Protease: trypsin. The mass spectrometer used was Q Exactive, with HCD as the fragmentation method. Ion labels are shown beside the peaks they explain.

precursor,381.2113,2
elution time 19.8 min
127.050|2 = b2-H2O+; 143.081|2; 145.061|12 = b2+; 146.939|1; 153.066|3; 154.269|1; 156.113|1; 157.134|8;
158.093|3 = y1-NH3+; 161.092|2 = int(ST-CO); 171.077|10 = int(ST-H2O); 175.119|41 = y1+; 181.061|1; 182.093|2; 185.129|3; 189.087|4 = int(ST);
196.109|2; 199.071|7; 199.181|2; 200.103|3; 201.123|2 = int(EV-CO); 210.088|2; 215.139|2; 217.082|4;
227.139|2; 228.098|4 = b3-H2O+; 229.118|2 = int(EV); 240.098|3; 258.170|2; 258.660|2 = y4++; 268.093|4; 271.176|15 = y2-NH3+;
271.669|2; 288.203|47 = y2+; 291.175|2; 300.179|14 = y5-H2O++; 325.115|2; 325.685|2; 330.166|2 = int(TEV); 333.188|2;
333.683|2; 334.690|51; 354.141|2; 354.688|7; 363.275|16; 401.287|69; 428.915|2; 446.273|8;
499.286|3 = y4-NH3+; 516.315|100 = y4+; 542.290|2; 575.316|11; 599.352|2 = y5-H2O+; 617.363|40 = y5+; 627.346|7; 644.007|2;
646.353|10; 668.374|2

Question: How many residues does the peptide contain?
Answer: Length: 7 residues.

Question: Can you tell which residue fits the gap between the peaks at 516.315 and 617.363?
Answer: The residue mass of threonine (T) is 101.048, which matches the gap of 101.048.

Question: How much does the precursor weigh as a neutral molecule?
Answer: 760.408 Da, which is the difference m/z − 1.00728 multiplied by 2.

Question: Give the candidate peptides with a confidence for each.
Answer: GSTEVLR 90%

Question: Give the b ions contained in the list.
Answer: b2.